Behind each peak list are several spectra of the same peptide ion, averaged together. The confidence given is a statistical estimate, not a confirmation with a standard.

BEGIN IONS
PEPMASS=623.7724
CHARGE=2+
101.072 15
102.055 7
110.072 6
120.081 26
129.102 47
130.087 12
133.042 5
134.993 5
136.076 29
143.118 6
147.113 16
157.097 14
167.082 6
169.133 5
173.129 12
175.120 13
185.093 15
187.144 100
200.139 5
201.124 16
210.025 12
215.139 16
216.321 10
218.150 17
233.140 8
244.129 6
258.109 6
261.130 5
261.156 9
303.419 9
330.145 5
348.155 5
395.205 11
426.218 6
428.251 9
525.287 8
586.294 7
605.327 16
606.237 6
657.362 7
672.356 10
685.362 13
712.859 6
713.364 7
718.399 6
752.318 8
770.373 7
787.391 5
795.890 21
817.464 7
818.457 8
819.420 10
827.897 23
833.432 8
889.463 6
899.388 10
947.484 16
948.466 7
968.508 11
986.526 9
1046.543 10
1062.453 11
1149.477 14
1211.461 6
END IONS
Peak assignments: 147.113: y1 +K; 261.156: y2 +N; 752.318: y6; 899.388: y7 +F; 1062.453: y8 +Y; 1149.477: y9 +S; 185.093: b2 +PS; 348.155: b3 +Y; 129.102: y1-H2O; 130.087: y1-NH3; 244.129: y2-NH3; 167.082: b2-H2O; 330.145: b3-H2O; 157.097: a2; 120.081: F immonium; 136.076: Y immonium
Assignment: PSYFNDFDNK (99%)
Elemental formula: C57H75N13O19
Monoisotopic mass: 1245.5302 Da
Species: Escherichia coli

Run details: The origin of the sample is Escherichia coli. The peptide ions were fragmented by HCD.